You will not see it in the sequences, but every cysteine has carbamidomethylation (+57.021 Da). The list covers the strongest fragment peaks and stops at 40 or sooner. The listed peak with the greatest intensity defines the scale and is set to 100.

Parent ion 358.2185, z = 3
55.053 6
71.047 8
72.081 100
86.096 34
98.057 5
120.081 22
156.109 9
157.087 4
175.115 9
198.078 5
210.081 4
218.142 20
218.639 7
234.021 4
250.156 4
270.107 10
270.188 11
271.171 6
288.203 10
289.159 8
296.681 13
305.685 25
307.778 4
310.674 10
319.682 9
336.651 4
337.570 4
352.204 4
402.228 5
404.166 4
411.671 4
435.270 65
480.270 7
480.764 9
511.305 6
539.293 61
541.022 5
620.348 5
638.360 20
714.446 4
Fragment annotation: Imm-V = 72.081; Imm-L/I = 86.096; Imm-F = 120.081; y3++ = 218.142; internal PDG = 270.107; b2+ = 270.188; y2-NH3+ = 271.171; y2+ = 288.203; b6-H2O++ = 310.674; b6++ = 319.682; prec-H2O+++ = 352.204; y7++ = 402.228; y3+ = 435.270; y8++ = 480.270; b5+ = 539.293; b6-H2O+ = 620.348; b6+ = 638.360
Interpretation: IRPDGVFIR (prob. 0.80) / something else (prob. 0.20)
Measured neutral mass: 1071.634 Da

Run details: The sample was obtained from Morus alba. The sample: material: suspension culture cells; extract: total protein, phenol extraction, tryptic digest. The peptides come from proteins digested with trypsin. Recorded with CID fragmentation (instrument: 6550 iFunnel Q-TOF LC/MS).